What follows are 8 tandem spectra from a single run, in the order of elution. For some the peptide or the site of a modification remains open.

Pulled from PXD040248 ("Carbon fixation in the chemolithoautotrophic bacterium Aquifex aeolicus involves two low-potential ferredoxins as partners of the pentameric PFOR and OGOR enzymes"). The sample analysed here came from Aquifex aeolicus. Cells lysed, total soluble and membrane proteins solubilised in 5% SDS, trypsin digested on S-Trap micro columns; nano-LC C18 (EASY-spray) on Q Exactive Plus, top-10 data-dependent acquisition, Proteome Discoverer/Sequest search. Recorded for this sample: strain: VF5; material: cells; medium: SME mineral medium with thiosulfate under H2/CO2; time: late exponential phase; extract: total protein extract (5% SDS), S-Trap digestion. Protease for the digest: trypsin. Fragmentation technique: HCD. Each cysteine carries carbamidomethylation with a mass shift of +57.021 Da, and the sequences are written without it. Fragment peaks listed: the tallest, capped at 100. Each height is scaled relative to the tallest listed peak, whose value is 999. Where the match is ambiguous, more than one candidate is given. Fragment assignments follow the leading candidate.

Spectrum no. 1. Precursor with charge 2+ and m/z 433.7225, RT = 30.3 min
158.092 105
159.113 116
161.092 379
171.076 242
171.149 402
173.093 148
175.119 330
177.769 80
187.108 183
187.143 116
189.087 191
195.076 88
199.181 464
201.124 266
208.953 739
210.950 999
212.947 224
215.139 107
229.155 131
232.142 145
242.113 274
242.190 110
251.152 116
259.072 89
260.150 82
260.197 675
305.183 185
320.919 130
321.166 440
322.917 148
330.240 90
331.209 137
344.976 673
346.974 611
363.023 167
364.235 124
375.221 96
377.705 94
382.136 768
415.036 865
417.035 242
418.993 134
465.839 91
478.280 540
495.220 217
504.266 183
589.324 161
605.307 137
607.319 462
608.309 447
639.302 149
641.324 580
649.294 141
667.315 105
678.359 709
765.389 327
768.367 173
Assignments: {"y1": 175.119, "y2": 232.142, "y3": 331.209, "y4": 478.280, "y5": 607.319, "y6": 678.359, "y7": 765.389, "b2": 189.087, "y1-NH3": 158.092, "b2-H2O": 171.076, "b3-H2O": 242.113, "a2": 161.092}
Proposed sequence: TSAEFVGR
Conf.: very strong
Competing matches: none
Modified residues: none
Observed mass: 865.430 Da

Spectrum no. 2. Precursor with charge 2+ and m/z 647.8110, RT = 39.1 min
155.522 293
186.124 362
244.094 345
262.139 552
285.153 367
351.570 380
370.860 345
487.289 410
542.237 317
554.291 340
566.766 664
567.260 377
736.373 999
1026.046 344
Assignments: {"y2": 262.139, "y6": 736.373, "b2": 244.094}
Proposed sequence: NEEGKPMVFDK via the M+1 peak
Conf.: weak
Competing matches: none
Observed mass: 1293.607 Da (M+1 peak)

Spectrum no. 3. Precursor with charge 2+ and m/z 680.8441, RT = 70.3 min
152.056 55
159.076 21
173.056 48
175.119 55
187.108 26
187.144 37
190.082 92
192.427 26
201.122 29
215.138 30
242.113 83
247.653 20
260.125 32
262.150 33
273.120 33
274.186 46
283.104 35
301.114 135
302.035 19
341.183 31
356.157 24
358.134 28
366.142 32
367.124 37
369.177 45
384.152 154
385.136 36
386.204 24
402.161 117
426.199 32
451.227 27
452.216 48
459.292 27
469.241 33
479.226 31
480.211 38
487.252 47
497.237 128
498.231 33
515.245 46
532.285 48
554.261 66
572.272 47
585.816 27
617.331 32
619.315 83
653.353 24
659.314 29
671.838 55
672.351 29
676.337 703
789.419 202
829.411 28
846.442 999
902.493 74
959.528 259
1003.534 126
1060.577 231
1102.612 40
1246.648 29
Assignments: {"y1": 175.119, "y2": 262.150, "y5": 532.285, "y6": 619.315, "y7": 676.337, "y8": 789.419, "y9": 846.442, "y10": 959.528, "y11": 1060.577, "b2": 173.056, "b3": 301.114, "b4": 402.161, "b5": 515.245, "b6": 572.272, "b9": 829.411, "y7-NH3": 659.314, "y12-H2O++": 585.816, "b3-H2O": 283.104, "b4-H2O": 384.152, "b4-NH3": 385.136, "b5-H2O": 497.237, "b6-H2O": 554.261, "a3": 273.120, "a5": 487.252, "p-H2O++": 671.838, "int(VS)": 187.108, "int(TL-CO)": 187.144, "int(TL)": 215.138}
Proposed sequence: N(deam)GQTLGIGSGNVSR
Conf.: very strong
Competing matches: none
Modified residues: deamidation on N1
Observed mass: 1359.674 Da

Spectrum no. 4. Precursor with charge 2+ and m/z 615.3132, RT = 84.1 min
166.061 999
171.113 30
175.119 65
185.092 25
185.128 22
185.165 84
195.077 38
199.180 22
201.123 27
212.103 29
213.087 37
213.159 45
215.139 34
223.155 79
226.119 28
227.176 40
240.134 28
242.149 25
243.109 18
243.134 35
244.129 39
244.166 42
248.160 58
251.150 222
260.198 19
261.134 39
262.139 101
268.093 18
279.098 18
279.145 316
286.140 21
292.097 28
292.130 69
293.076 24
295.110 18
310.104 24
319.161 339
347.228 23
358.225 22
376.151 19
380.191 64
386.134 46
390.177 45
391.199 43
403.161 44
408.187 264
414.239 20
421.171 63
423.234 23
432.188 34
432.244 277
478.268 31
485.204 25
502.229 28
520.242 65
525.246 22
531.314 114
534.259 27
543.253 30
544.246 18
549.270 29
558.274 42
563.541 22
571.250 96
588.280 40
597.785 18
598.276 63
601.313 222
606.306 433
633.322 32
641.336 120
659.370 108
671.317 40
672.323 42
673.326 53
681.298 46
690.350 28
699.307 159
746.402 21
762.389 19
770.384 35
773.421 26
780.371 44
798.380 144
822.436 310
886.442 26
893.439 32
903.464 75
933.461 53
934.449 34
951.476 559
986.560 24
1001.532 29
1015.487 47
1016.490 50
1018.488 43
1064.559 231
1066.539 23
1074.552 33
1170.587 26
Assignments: {"y2": 262.139, "y3": 319.161, "y4": 432.244, "y5": 531.314, "y6": 659.370, "y7": 822.436, "y8": 951.476, "y9": 1064.559, "b1": 166.061, "b2": 279.145, "b3": 408.187, "b4": 571.250, "b5": 699.307, "b6": 798.380, "y2-H2O": 244.129, "y8-H2O": 933.461, "y8-NH3": 934.449, "b2-H2O": 261.134, "b3-H2O": 390.177, "b5-H2O": 681.298, "b6-H2O": 780.371, "a2": 251.150, "a3": 380.191, "a4": 543.253, "a5": 671.317, "a6": 770.384, "p-H2O++": 606.306, "int(LG)": 171.113, "int(VL-CO)": 185.165, "int(VL)": 213.159, "int(IE-CO)": 215.139, "int(IE)": 243.134, "int(LGD)": 286.140, "int(YQ)": 292.130, "int(YQV)": 391.199, "int(EYQ-H2O)": 403.161, "int(EYQ)": 421.171, "int(EYQV)": 520.242, "int(IEYQ)": 534.259}
Proposed sequence: (fo)-HIEYQVLGDK
Conf.: strong
Competing matches: none
Modified residues: formylation on the N-terminus
Observed mass: 1228.612 Da

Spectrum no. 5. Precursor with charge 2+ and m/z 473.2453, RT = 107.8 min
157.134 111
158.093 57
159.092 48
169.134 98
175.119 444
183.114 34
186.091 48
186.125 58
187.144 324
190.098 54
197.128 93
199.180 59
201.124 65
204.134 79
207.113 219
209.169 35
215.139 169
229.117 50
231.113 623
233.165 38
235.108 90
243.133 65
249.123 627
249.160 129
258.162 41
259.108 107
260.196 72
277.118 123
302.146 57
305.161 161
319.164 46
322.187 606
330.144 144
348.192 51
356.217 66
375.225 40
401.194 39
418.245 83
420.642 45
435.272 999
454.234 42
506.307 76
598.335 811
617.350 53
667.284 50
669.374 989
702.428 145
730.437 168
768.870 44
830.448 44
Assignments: {"y1": 175.119, "y2": 322.187, "y3": 435.272, "y4": 598.335, "y5": 669.374, "b2": 277.118, "y1-NH3": 158.093, "y2-NH3": 305.161, "y3-NH3": 418.245, "b2-H2O": 259.108, "b3-H2O": 330.144, "a2": 249.123, "int(AY-CO)": 207.113, "int(AY)": 235.108, "int(AYI)": 348.192}
Proposed sequence: EFAYIFR
Conf.: very strong
Competing matches: none
Modified residues: none
Observed mass: 944.476 Da

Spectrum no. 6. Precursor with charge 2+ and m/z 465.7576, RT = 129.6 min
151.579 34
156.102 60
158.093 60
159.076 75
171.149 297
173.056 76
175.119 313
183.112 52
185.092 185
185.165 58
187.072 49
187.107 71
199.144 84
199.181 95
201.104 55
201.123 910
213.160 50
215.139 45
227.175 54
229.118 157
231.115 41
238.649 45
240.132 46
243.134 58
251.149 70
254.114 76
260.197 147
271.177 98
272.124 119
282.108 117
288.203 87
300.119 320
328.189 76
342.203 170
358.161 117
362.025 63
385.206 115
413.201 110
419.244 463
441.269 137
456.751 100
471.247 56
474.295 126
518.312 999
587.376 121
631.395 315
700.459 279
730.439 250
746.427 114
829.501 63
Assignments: {"y1": 175.119, "y2": 288.203, "y3": 419.244, "y4": 518.312, "y5": 631.395, "y6": 746.427, "b2": 185.092, "b3": 300.119, "b4": 413.201, "y1-NH3": 158.093, "y2-NH3": 271.177, "y4-NH3++": 251.149, "b3-H2O": 282.108, "a3": 272.124, "a4": 385.206, "p-H2O++": 456.751, "int(GD)": 173.056, "int(IV-CO)": 185.165, "int(DI-CO)": 201.123, "int(IV)": 213.160, "int(DI)": 229.118, "int(VM)": 231.115, "int(DIV)": 328.189}
Proposed sequence: (fo)-VGDIVMIR
Conf.: strong
Competing matches: none
Modified residues: formylation on the N-terminus
Observed mass: 929.501 Da

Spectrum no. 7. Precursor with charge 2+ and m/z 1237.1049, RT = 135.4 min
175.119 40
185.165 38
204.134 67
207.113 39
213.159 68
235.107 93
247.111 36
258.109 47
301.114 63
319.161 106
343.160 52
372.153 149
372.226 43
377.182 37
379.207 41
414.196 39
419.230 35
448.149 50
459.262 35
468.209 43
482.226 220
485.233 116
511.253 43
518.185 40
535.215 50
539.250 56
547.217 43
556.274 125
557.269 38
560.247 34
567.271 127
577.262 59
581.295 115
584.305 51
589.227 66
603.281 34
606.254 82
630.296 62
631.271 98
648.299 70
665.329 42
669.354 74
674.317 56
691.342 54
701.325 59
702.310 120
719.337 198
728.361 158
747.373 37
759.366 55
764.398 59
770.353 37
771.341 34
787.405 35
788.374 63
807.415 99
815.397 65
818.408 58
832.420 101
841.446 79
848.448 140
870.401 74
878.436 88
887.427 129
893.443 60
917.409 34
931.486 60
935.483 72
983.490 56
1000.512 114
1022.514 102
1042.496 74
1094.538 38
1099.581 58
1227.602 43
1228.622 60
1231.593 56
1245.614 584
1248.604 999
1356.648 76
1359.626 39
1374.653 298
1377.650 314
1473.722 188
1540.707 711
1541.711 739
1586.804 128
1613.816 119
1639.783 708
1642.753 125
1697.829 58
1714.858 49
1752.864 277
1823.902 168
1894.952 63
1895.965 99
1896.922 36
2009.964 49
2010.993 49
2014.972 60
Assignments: {"y1": 175.119, "y3": 379.207, "y5": 567.271, "y8": 848.448, "y9": 935.483, "y10": 1022.514, "y12": 1248.604, "y13": 1377.650, "y14": 1540.707, "y15": 1639.783, "y16": 1752.864, "y17": 1823.902, "y18": 1894.952, "y19": 2009.964, "b2": 235.107, "b5": 577.262, "b6": 648.299, "b7": 719.337, "b8": 832.420, "b9": 931.486, "b10": 1094.538, "y12-NH3": 1231.593, "y13-H2O": 1359.626, "b6-H2O": 630.296, "b6-NH3": 631.271, "b7-H2O": 701.325, "b7-NH3": 702.310, "b8-NH3": 815.397, "a2": 207.113, "a7": 691.342, "p-NH3++": 1227.602, "int(IV-CO)": 185.165, "int(IV)": 213.159, "int(DAA)": 258.109, "int(NDA)": 301.114, "int(IND)": 343.160, "int(NDAA)": 372.153, "int(AIND)": 414.196, "y14 isotope": 1541.711, "y18 isotope": 1895.965}
Proposed sequence: YAINDAAIVYEPESSPALGMGFR via the M+2 peak
Conf.: very strong
Competing matches: none
Modified residues: none
Observed mass: 2472.195 Da (M+2 peak)

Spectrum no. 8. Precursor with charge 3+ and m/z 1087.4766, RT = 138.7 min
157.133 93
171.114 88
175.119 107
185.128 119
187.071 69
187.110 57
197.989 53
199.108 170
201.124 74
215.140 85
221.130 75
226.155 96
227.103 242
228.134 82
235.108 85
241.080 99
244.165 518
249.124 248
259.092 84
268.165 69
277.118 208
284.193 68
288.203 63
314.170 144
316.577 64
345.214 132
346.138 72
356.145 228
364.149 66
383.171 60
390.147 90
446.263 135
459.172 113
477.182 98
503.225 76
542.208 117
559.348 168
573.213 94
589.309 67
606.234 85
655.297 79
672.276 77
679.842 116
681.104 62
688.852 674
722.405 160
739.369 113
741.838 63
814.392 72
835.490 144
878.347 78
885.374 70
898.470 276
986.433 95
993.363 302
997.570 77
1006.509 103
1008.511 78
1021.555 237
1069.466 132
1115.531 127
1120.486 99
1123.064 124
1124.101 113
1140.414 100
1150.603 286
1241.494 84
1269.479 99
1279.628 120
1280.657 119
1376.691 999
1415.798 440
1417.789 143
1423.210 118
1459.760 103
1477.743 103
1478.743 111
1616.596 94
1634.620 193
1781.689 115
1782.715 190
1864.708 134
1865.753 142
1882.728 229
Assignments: {"y2": 244.165, "y3": 345.214, "y4": 446.263, "y5": 559.348, "y6": 722.405, "y7": 835.490, "y9": 1021.555, "y10": 1150.603, "y11": 1279.628, "y12": 1376.691, "y12++": 688.852, "y13": 1477.743, "y13++": 739.369, "b2": 277.118, "b10": 1269.479, "b13": 1634.620, "b14": 1781.689, "b15": 1882.728, "y2-H2O": 226.155, "y12-H2O++": 679.842, "y13-H2O": 1459.760, "b3-H2O": 390.147, "b4-H2O": 477.182, "b13-H2O": 1616.596, "b15-H2O": 1864.708, "a2": 249.124, "a10": 1241.494, "int(TP-CO)": 171.114, "int(EG)": 187.071, "int(TP)": 199.108, "int(LT)": 215.140, "int(PE)": 227.103, "int(SF)": 235.108, "int(EE-H2O)": 241.080, "int(EE)": 259.092, "int(DFT-H2O)": 346.138, "int(PEE)": 356.145, "int(DFT)": 364.149, "int(PEEGE)": 542.208, "int(PEEGEI)": 655.297, "y13 isotope": 1478.743}
Proposed sequence: EFMSFPDHYDYSDFTPEEGEIYLTTPK via the M+2 peak
Conf.: very strong
Competing matches: none
Modified residues: none
Observed mass: 3259.408 Da (M+2 peak)